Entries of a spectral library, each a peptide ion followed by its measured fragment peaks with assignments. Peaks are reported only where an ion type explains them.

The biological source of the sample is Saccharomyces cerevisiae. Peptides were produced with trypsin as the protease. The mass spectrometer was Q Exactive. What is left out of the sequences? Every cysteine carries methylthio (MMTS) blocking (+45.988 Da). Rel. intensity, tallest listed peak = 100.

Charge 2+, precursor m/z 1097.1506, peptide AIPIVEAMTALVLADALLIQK
310.212 (100) "internal PIV";
439.255 (97) "internal PIVE";
501.337 (72) "y4";
985.604 (67) "y9 M+1";
510.290 (63) "internal PIVEA";
1196.757 (61) "y11";
984.603 (55) "y9";
1084.676 (51) "y10 M+1";
388.253 (47) "y3";
1083.668 (46) "y10";
685.459 (46) "y6";
871.524 (45) "y8";
300.155 (42) "internal VEA";
1368.833 (27) "y13";
282.181 (26) "b3";
1499.862 (23) "y14";
1267.798 (21) "y12";
614.418 (21) "y5";
275.172 (20) "y2";
185.128 (20) "b2";
800.486 (20) "y7";
257.160 (15) "y2-H2O";
298.211 (14) "internal ALL";
371.192 (13) "internal LADA"
Confidence: almost certain

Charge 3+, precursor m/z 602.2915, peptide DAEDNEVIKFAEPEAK
159.076 (100) "a2";
129.102 (82) "y1-H2O";
444.245 (59) "y4";
147.113 (46) "y1";
187.071 (45) "b2";
130.086 (36) "y1-NH3";
791.390 (35) "y7";
919.488 (34) "y8";
218.149 (34) "y2";
359.117 (22) "internal EDN";
1032.570 (20) "y9";
745.379 (18) "y13++";
644.319 (17) "y6";
573.288 (13) "y5";
298.139 (8) "internal AEP";
341.109 (8) "internal EDN-H2O";
488.163 (8) "internal EDNE";
476.249 (7) "internal KFAE";
809.906 (7) "y14++"
Confidence: almost certain

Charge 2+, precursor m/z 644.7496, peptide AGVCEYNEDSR
1061.363 (100) "y8";
783.324 (71) "y6";
262.150 (58) "y2";
912.368 (37) "y7";
620.263 (33) "y5";
129.102 (29) "internal GV-CO";
228.134 (26) "b3";
279.046 (16) "internal CE";
175.118 (12) "y1";
377.177 (11) "y3";
129.066 (10) "b2";
506.223 (9) "y4";
251.052 (9) "internal CE-CO";
136.075 (9) "imm. Y";
101.071 (8) "a2";
200.139 (6) "a3";
157.096 (5) "internal GV";
894.352 (5) "y7-H2O";
102.055 (3) "imm. E";
1043.346 (2) "y8-H2O";
244.093 (2) "internal NE";
766.299 (2) "y6-NH3";
129.112 (2) "imm. R";
158.091 (2) "y1-NH3"
Confidence: almost certain

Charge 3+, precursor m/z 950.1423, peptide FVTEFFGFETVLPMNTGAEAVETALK
1431.713 (100) "y14";
486.260 (54) "y10-NH3++";
1414.729 (50) "y14-H2O M+1";
1203.619 (47) "y12";
988.530 (43) "y10";
219.149 (31) "a2";
1413.714 (30) "y14-H2O";
1188.559 (29) "b10-H2O M+1";
1187.551 (27) "b10-H2O";
716.360 (27) "y14++";
1089.578 (26) "y11";
1301.651 (25) "y24++";
343.142 (20) "internal PMN";
731.430 (20) "y7";
707.851 (20) "y14-NH3++";
860.471 (17) "y8";
247.143 (16) "b2";
828.389 (16) "b7";
970.510 (16) "y10-H2O";
931.498 (15) "y9";
561.322 (15) "y5";
771.377 (14) "b6";
975.459 (14) "b8";
1544.798 (13) "y15";
378.165 (13) "internal TEF";
1334.654 (13) "y13";
1104.498 (12) "b9"
Confidence: almost certain